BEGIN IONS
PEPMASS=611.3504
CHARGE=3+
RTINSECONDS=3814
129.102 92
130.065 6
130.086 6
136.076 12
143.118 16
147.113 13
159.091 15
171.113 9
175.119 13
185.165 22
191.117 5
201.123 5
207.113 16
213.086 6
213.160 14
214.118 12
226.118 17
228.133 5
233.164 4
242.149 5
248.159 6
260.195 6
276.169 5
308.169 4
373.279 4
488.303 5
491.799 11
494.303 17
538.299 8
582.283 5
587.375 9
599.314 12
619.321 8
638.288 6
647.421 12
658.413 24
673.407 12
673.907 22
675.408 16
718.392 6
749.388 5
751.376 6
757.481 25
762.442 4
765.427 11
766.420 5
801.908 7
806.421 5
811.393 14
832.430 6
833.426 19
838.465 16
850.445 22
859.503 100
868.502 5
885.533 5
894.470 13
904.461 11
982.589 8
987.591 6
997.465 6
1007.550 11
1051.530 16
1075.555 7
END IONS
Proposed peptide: VLVAHNDTPQVAVDLLK
Certainty: 99%
PTMs: none | Mass error: +4.9 ppm | Order taken from the database: V1-L2, V3-D7
Peak annotations:
129.102  y1-H2O
130.086  y1-NH3
147.113  y1
185.165  a2
213.160  b2
260.195  y2
308.169  internal VAH
373.279  y3
488.303  y4
491.799  y9++
587.375  y5
658.413  y6
749.388  b7
757.481  y7
832.430  b8-H2O
833.426  b8-NH3
850.445  b8
868.502  y8-NH3
885.533  y8
982.589  y9
1075.555  b10
Probably mixed in: KNENLPDWYSQVITK, charge 3, m/z 612.32; its peaks: y2 248.159, b5 599.314, b7 811.393, y7 838.465, b8 997.465

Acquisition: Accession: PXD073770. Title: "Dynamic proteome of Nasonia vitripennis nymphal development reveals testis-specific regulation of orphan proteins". organism=Nasonia vitripennis. The protease here was trypsin. The peptides were measured on Q Exactive HF.